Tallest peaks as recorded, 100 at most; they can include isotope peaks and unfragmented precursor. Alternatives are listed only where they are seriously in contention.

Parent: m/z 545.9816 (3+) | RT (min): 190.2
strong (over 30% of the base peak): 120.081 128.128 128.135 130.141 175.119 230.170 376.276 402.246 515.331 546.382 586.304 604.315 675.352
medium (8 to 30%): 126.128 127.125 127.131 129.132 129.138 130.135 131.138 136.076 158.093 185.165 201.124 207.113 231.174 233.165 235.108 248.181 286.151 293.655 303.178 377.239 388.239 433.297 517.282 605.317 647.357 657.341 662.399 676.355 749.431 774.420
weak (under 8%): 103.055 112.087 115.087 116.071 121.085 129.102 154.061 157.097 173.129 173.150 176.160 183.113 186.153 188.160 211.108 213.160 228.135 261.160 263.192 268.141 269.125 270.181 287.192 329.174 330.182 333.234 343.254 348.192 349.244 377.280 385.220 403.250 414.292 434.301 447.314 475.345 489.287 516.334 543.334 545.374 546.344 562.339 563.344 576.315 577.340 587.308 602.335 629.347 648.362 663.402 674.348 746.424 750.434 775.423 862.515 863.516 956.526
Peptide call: [TMT6plex]-GTESAVLSFIVQR
Certainty: very strong
Monoisotopic mass: 1634.9195 Da | Precursor mass error: +2.1 ppm | Backbone bonds with an ion: 12 of 12 | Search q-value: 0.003 | From protein: Multifunctional fusion protein (rbcS, Q4G3F3) | Residues: 90-102 | Measured neutral mass: 1634.923 Da | Residues whose order the peaks leave open: none
What each peak is:
112.087 → imm(R-17)
120.081 → imm(F)
121.085 → imm(F) 13C
126.128 → reporter
127.125 → reporter
127.131 → reporter
128.128 → reporter
128.135 → reporter
129.132 → reporter
129.138 → reporter
130.135 → reporter
130.141 → reporter
131.138 → reporter
158.093 → y1-17
173.129 → internal LS-28
175.119 → y1
183.113 → internal LS-18
185.165 → internal VL-28
201.124 → internal LS
207.113 → internal SF-28
213.160 → internal VL
228.135 → internal VQ
230.170 → cleaved tag
231.174 → cleaved tag 13C
233.165 → internal FI-28
235.108 → internal SF
261.160 → internal FI
286.151 → y2-17
287.192 → b1
303.178 → y2
330.182 → internal LSF-18
348.192 → internal LSF
385.220 → y3-17
388.239 → b2
402.246 → y3
403.250 → y3 13C
489.287 → a3
515.331 → y4
516.334 → y4 13C
517.282 → b3
586.304 → b4-18
587.308 → b4-18 13C
604.315 → b4
605.317 → b4 13C
647.357 → a5
648.362 → a5 13C
657.341 → b5-18
662.399 → y5
663.402 → y5 13C
675.352 → b5
676.355 → b5 13C
746.424 → a6
749.431 → y6
750.434 → y6 13C
774.420 → b6
775.423 → b6 13C
862.515 → y7
863.516 → y7 13C
956.526 → b8-18

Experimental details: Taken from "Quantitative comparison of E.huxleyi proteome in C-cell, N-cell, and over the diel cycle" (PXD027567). The sample comes from Emiliania huxleyi. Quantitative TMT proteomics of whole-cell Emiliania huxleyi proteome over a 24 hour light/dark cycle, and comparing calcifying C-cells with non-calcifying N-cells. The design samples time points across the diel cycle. Digestion enzyme: trypsin. For these measurements the instrument was Q Exactive HF and fragmentation was done by HCD.